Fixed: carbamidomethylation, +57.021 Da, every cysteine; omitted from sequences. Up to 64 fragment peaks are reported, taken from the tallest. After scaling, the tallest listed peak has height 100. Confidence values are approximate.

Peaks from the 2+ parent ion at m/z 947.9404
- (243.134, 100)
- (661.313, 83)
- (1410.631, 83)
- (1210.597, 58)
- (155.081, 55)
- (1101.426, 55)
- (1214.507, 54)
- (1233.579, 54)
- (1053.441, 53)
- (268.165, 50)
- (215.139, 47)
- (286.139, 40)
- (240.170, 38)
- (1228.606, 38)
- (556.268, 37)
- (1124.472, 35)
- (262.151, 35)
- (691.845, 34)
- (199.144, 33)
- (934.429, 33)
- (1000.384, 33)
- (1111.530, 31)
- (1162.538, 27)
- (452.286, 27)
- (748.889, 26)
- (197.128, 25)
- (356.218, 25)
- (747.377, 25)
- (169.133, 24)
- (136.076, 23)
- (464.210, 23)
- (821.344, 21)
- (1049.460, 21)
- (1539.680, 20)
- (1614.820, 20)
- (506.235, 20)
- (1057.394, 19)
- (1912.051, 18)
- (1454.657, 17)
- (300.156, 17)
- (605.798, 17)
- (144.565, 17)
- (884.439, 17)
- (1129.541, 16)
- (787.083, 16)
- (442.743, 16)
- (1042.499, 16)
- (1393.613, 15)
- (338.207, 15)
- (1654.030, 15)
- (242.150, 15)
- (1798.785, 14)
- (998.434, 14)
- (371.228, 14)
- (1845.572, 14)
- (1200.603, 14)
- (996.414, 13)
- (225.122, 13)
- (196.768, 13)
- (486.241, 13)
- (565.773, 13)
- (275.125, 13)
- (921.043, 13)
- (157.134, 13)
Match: ELIEPVLTCFNDSDSR (90%)
Formula: C80H127N21O30S; Error: -6.1 ppm; Bond coverage: 8 of 15; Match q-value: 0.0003; Taxon: Dicentrarchus labrax; Neutral mass: 1893.866 Da
Marked peaks:
ion	m/z
a2	215.14
b2-H2O	225.12
b2	243.13
y2	262.15
b3-H2O	338.21
b3	356.22
y4	464.21
y8	1000.38
y9	1101.43
y10	1214.51
y12-NH3	1393.61
y12	1410.63
y13	1539.68

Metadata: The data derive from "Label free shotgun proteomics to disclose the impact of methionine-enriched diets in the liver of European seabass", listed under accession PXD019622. Origin (species): Dicentrarchus labrax. Sample details: material: liver; time: 85 days of feeding. Proteins were subjected to digestion with trypsin. Which instrument? Q Exactive.